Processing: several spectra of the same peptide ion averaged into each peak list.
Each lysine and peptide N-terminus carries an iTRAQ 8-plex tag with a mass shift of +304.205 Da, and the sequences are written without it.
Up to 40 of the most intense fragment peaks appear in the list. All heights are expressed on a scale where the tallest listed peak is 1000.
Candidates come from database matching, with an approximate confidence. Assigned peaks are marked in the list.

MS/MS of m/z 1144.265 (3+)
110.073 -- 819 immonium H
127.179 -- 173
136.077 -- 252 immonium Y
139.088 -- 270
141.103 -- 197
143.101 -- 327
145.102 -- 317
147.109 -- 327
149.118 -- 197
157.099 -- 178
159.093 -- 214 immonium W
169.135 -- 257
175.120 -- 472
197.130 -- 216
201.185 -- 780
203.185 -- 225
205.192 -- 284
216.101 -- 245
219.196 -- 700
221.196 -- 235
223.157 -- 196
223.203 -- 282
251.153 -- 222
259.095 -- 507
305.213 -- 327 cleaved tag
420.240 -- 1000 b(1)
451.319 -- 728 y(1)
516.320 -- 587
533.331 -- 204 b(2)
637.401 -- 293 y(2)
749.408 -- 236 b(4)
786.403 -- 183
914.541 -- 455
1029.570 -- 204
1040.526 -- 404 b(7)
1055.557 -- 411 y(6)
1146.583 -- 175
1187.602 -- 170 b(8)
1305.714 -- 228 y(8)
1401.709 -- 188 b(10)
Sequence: N(+0.98)LTDYGAFVDLGGVDGLLHITDMAWK, fairly high
Modified residues: deamidation on N1 | Formula: C142[13C]14H240N36[15N]2O46S | Monoisotopic mass: 3429.7740 Da | Bond coverage: 10 of 25 | Organism: Escherichia coli

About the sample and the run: The sample derives from Escherichia coli. The data were collected using HCD fragmentation.